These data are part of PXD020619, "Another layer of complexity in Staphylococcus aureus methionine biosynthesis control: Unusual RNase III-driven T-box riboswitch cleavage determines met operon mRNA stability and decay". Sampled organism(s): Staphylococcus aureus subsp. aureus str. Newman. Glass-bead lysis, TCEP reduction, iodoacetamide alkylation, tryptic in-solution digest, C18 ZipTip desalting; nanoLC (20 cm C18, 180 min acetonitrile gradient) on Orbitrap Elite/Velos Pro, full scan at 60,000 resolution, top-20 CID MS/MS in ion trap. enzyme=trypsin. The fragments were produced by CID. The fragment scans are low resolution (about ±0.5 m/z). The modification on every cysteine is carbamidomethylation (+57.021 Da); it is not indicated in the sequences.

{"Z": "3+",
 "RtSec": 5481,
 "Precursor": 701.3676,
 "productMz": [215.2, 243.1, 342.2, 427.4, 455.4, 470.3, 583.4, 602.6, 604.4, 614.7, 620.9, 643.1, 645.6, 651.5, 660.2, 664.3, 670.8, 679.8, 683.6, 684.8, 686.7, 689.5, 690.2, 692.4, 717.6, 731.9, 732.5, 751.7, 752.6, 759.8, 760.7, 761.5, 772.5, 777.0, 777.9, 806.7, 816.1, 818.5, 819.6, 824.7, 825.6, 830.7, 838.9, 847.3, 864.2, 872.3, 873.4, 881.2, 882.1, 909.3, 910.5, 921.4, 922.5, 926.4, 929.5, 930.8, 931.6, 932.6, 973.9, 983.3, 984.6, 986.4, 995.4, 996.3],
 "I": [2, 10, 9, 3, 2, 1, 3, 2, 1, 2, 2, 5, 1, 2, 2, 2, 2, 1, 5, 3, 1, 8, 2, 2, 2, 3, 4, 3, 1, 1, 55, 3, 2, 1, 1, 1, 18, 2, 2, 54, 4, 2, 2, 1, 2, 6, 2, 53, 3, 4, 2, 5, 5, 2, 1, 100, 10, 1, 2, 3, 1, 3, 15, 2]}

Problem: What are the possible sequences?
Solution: IEVIQGGSDRNDTIMNIVK (confident, 99%)

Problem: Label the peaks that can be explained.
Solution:
243.1,b2
342.2,b3
583.4,b5
620.9,y17^3+
643.1,b12^2+
731.9,y13^2+
760.7,y14^2+
818.5,y7
819.6,y7 isotope
824.7,y15^2+
881.2,y16^2+
930.8,y17^2+
995.4,y18^2+

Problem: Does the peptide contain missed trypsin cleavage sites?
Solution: 1, C-terminal to R10.